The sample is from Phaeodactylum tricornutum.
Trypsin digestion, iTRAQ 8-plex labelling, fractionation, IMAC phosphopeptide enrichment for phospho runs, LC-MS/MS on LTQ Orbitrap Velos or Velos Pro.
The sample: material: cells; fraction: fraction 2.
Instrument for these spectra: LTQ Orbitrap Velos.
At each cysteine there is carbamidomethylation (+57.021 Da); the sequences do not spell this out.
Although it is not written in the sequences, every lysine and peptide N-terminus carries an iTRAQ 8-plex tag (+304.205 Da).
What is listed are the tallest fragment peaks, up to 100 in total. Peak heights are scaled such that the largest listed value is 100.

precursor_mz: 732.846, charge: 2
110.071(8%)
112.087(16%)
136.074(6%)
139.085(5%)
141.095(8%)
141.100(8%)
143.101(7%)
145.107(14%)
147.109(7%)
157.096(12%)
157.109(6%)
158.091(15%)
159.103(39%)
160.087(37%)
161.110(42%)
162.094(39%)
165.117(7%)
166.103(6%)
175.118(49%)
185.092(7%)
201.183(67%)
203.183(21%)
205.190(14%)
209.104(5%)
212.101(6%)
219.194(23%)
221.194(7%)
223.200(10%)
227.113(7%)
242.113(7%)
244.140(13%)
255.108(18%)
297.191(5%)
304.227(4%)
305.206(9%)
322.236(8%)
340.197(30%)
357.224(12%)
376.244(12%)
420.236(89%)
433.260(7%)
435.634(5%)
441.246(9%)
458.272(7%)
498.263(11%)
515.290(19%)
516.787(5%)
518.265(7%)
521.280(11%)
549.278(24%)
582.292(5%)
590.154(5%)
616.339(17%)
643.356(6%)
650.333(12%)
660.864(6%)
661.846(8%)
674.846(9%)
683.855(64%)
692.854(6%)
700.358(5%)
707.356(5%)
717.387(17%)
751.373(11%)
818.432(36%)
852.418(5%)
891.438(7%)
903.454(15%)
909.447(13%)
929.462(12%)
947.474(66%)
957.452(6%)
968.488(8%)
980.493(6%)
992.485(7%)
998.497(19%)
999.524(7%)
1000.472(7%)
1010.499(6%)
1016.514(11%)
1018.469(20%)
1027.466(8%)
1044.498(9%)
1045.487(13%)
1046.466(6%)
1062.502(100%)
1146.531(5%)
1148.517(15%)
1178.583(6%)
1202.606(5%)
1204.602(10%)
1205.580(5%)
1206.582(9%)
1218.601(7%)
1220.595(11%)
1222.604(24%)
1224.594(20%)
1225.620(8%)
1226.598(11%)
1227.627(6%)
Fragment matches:
imm(R-NH3): 112.087
y1-H2O: 157.109
y1-NH3: 158.091
y1: 175.118
y2-H3PO4: 244.140
cleaved tag: 305.206
y3-H3PO4: 357.224
b1: 420.236
y4-H3PO4: 458.272
y5-H3PO4: 515.290
a2: 521.280
b2: 549.278
y6-H3PO4: 616.339
b3: 650.333
precursor-H3PO4++: 683.855
y7-H3PO4: 717.387
b4: 751.373
y8-H3PO4: 818.432
b5: 852.418
b6-H2O: 891.438
b6: 909.447
y9-H3PO4: 947.474
b7-H2O: 992.485
b7: 1010.499
y9-H2O: 1027.466
Suggested sequence: DETTTGTLS(+79.97)R, 99%
Elemental formula: C49[13C]7H98N16[15N]O26P
Intensity explained: 36%
Order not fixed by the main ion series: L8-S9